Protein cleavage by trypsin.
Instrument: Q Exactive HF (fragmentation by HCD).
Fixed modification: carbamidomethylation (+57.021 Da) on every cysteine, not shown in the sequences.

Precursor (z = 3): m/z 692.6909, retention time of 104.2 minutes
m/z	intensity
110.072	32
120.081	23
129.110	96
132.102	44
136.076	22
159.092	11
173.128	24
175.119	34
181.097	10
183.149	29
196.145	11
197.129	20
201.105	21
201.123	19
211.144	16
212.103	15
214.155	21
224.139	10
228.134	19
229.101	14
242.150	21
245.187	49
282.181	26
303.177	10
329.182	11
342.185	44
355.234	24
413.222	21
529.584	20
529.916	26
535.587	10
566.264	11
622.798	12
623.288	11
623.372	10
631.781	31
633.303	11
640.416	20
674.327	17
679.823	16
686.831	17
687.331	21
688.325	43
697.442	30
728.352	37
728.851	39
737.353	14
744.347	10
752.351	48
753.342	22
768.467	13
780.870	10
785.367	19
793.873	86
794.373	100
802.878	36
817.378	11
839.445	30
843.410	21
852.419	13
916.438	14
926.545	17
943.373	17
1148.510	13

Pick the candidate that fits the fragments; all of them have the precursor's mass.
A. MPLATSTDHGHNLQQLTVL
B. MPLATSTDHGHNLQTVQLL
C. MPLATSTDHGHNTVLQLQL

Select B (MPLATSTDHGHNLQTVQLL).

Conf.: 99%
Peaks accounted for:
ion	m/z
y1	132.102
y2	245.187
b2	229.101
b3	342.185
b4	413.222
b8	817.378
b11	1148.510
b12 2+	631.781
b13 2+	688.325
b14 2+	752.351
b15 2+	802.878
b16 2+	852.419
b17 2+	916.438
y3-H2O	355.234
b15-H2O 2+	793.873
b15-NH3 2+	794.373
b16-H2O 2+	843.410
a2	201.105
TV-CO internal	173.128
PL-CO internal	183.149
TV internal	201.123
PL internal	211.144
LQ-CO internal	214.155
NL internal	228.134
LQ internal	242.150
PLA internal	282.181
QTV internal	329.182
Imm-H	110.072